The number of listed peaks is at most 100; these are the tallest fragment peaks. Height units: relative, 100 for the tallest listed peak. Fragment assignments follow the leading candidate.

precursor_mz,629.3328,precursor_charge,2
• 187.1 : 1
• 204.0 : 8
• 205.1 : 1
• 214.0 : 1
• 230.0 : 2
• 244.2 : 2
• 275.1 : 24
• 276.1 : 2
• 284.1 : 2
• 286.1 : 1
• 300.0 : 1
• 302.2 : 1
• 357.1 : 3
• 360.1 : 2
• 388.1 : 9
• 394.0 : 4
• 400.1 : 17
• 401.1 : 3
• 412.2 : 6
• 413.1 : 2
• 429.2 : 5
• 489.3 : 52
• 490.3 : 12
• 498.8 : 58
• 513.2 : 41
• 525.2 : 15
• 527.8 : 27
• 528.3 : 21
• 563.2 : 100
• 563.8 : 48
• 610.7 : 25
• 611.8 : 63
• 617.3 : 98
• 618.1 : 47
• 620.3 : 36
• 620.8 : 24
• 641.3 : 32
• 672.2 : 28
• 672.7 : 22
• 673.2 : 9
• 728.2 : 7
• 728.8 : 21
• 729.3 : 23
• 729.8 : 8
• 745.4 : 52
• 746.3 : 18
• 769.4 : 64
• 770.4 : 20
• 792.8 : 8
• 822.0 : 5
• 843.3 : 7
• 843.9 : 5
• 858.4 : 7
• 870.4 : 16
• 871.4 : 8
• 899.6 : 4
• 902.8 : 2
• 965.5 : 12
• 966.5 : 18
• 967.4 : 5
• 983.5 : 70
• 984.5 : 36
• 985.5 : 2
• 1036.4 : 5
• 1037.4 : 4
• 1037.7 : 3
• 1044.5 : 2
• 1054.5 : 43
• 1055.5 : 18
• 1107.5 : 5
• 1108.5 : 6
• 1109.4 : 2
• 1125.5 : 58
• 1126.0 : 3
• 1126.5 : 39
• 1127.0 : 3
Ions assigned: {"y2 +GK": 204.0, "y3 +A": 275.1, "y7": 745.4, "y8 +I": 858.4, "b3 +DHF": 400.1, "b4 +I": 513.2, "b8": 983.5, "b9 +A": 1054.5, "b9^2": 527.8, "y2-NH3": 187.1, "b8-H2O": 965.5, "b8-NH3": 966.5, "b9-H2O": 1036.4, "precursor-H2O^2": 620.3, "b3 iso1": 401.1, "y7 iso1": 746.3, "b8-NH3 iso1": 967.4, "b8 iso1": 984.5, "b9 iso1": 1055.5}
Best match: DHFINKLDAGK
Assignment confidence: 65%
Not ruled out: DHFIKNLDAGK, probability 20%
These differ by one swap of neighbours.

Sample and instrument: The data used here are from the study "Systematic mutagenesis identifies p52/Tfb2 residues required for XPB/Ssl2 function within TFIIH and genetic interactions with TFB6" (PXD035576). The sample is from Saccharomyces cerevisiae. Sample conditions: material: Rad3-protein A immunoprecipitate (TFIIH) from whole-cell extract; medium: CSM minus leucine; extract: IgG pull-down, TEV elution, trypsin digest. The protein sample was treated with trypsin for digestion. The data come from Orbitrap Eclipse. Fragment masses are of low resolution, good to about 0.5 m/z.